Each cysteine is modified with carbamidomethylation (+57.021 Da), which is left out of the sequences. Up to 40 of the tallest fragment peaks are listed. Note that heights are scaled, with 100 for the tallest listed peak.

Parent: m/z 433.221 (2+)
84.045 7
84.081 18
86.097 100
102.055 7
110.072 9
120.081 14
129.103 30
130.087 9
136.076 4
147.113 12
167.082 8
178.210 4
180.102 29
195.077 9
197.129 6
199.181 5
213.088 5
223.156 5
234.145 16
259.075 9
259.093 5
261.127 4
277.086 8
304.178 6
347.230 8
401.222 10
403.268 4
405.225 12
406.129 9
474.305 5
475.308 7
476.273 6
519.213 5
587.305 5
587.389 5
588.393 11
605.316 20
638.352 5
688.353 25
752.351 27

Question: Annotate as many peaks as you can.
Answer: 84.045 [Imm-E-H2O], 84.081 [Imm-K-NH3], 86.097 [Imm-L/I], 102.055 [Imm-E], 129.103 [y1-H2O], 130.087 [y1-NH3], 147.113 [y1], 197.129 [b2-CH4SO], 234.145 [y2], 259.075 [int M(ox)E-H2O], 259.093 [int EE], 261.127 [b2], 277.086 [int M(ox)E], 347.230 [y3], 401.222 [p-CH4SO^2+], 406.129 [int M(ox)EE], 476.273 [y4], 519.213 [b4], 587.305 [y5-H2O], 605.316 [y5], 688.353 [y6-CH4SO], 752.351 [y6]

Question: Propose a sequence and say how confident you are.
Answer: IM(ox)EELSK [high]